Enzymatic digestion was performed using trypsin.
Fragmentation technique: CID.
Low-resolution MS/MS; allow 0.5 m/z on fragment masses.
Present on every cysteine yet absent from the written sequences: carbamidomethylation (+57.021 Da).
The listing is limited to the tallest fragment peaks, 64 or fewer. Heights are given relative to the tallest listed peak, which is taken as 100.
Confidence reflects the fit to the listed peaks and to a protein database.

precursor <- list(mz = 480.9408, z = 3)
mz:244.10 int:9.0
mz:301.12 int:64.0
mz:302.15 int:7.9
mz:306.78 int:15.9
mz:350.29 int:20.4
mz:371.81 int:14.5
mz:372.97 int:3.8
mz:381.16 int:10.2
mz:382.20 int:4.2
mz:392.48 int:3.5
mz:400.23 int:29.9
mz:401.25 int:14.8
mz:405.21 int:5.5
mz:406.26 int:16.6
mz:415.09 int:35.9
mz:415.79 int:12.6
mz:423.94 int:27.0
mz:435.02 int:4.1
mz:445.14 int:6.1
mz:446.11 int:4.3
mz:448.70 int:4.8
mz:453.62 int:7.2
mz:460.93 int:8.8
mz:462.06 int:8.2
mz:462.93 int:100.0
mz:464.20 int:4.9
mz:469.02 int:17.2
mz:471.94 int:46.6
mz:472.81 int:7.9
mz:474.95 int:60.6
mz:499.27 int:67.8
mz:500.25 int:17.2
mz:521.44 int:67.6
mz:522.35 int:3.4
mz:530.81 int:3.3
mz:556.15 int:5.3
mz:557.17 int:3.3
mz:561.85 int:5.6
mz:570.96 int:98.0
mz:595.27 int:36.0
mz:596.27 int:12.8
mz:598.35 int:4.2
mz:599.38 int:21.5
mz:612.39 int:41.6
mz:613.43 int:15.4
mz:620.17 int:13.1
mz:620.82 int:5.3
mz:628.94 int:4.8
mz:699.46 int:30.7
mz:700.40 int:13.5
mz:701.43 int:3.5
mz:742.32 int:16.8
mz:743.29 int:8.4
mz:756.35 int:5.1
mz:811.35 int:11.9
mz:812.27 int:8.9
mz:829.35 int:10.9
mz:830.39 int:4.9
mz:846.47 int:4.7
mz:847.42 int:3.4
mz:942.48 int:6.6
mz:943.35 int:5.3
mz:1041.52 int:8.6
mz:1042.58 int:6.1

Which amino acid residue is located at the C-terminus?
Lysine (K)

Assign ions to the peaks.
244.10: y2, 301.12: y3, 306.78: y6++, 350.29: y7++, 371.81: b7++, 381.16: b4, 400.23: y4, 406.26: b8-H2O++, 415.09: b8++, 423.94: y8++, 462.93: b9-H2O++, 471.94: b9++, 474.95: parent-H2O+++, 499.27: y5, 500.25: y5 13C, 521.44: b10++, 530.81: y10++, 561.85: b11-H2O++, 570.96: b11++, 595.27: b6, 596.27: b6 13C, 599.38: b12++, 612.39: y6, 613.43: y6 13C, 628.94: y12++, 699.46: y7, 700.40: y7 13C, 742.32: b7, 743.29: b7 13C, 811.35: b8-H2O, 829.35: b8, 830.39: b8 13C, 846.47: y8, 942.48: b9, 1041.52: b10

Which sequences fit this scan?
PSPVVDFSLVVGPK
Assignment confidence: very high

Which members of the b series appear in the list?
b4, b6, b7, b8, b9, b10, b11 and b12.

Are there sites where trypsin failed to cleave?
None.

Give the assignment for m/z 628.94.
The ion at m/z 628.94 is y12++, corresponding to the last 12 residues (PVVDFSLVVGPK), charge 2+.

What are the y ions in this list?
y2, y3, y4, y5, y6, y7, y8, y10 and y12.